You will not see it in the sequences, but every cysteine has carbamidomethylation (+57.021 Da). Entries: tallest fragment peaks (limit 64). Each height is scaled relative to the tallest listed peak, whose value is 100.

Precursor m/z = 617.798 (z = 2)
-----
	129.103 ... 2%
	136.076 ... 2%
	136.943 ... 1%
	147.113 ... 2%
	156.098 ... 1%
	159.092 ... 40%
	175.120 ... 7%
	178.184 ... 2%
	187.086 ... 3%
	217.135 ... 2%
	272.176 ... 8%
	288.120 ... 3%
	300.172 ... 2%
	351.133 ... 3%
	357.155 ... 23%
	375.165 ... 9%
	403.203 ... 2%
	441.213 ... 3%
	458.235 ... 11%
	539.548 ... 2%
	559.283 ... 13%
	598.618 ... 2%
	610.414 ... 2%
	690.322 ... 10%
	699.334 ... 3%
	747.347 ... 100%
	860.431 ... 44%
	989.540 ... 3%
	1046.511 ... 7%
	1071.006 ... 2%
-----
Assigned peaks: y1 +R at 175.120; y4 +PGE at 458.235; y5 +T at 559.283; y6 +M at 690.322; y7 +G at 747.347; y8 +L at 860.431; y9 +W at 1046.511; b3 +STW at 375.165; y4-NH3 at 441.213; b3-H2O at 357.155; int WL-CO at 272.176; int WL at 300.172; int LGMT at 403.203; immonium W at 159.092
ID: STWLGMTPGER - 0.99
Modified residues: none
Elemental formula: C53H83N15O17S
Calculated mass: 1233.5812 Da
Bonds covered: 7 of 10
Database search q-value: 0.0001
Organism: Trichoplusia ni
Observed mass: 1233.581 Da
Order taken from the database: S1-T2, P8-E10

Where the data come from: The study's record names Spodoptera frugiperda and Trichoplusia ni. The sample: strain: High Five; material: cells; extract: tryptic peptides, high pH reversed-phase prefractionated; method: MaxQuant Andromeda peak list, HCD FTMS. The digestion used trypsin. The software merged each recognised isotope cluster into one peak at charge 1.